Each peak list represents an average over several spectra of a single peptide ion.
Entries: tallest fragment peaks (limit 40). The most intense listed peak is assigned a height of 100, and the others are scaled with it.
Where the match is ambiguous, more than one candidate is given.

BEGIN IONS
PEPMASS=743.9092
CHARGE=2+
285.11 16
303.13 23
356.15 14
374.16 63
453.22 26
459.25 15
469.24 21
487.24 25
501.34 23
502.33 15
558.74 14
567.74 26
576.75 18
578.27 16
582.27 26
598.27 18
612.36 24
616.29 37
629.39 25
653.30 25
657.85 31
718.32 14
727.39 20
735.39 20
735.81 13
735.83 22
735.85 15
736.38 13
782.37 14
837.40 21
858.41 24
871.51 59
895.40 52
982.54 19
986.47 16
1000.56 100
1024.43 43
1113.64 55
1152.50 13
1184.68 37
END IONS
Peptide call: SGSAALEELQLLQK (90%)
Formula: C64H111N17O23 | Theoretical neutral mass: 1485.8039 Da | Explained intensity: 61% | Stretches of unproven order: S1-A4, E8-L9, L11-K14
Peak labels:
* 285.11 = b_4-H2O
* 303.13 = b_4
* 356.15 = b_5-H2O
* 374.16 = b_5
* 459.25 = a_6
* 469.24 = b_6-H2O
* 487.24 = b_6
* 501.34 = y_4
* 502.33 = y_4 M+1
* 598.27 = b_7-H2O
* 612.36 = y_5-NH3
* 616.29 = b_7
* 629.39 = y_5
* 735.39 = p-NH3^2
* 858.41 = b_9
* 871.51 = y_7
* 982.54 = y_8-H2O
* 986.47 = b_10
* 1000.56 = y_8
* 1113.64 = y_9
* 1184.68 = y_10

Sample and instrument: Sampled organism(s): Zea mays. The spectra were recorded with CID fragmentation.